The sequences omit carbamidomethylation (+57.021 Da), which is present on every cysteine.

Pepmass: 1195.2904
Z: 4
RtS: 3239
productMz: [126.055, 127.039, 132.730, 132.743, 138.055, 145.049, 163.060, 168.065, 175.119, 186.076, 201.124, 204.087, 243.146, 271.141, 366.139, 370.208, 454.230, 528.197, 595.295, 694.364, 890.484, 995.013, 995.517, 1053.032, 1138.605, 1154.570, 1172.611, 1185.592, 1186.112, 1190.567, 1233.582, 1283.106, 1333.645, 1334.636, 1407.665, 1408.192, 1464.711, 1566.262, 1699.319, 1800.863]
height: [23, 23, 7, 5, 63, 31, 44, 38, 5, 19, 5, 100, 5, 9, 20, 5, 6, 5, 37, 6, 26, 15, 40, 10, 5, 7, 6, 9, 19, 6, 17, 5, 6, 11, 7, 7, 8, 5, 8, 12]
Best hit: SLGNVN(+1378.48)FTVSAEAVESQELCGSEVPVVPEHGR picked at isotope +2 (highly likely)
Modified residues: an N-glycan of composition HexNAc2Hex6 on N6 | Elemental formula: C196H315N43O92S | Monoisotopic mass: 4775.1013 Da | Intensity explained: 56% | Backbone bonds with an ion: 8 of 31 | Protein match: Alpha-2-macroglobulin (A2M, Q7SIH1) | Position in protein: 865-896 | Measured neutral mass: 4777.132 Da (M+2 peak)
Explained peaks:
- 175.119: y1 +R
- 595.295: y5
- 694.364: y6 +V
- 890.484: y8 +PV
- 1233.582: y23++
- 1283.106: y24++ +V
- 1333.645: y25++ +T
- 201.124: b2 +SL
- 454.230: b5-NH3
- 138.055: oxonium HexNAc fragment
- 168.065: oxonium HexNAc-2H2O
- 186.076: oxonium HexNAc-H2O
- 204.087: oxonium HexNAc
- 366.139: oxonium HexHexNAc
- 528.197: oxonium Hex2HexNAc
- 1699.319: Y0++
- 1800.863: Y1++
- 271.141: internal GNV

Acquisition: Proteins were proteolysed with trypsin. Setup: Q Exactive HF, HCD.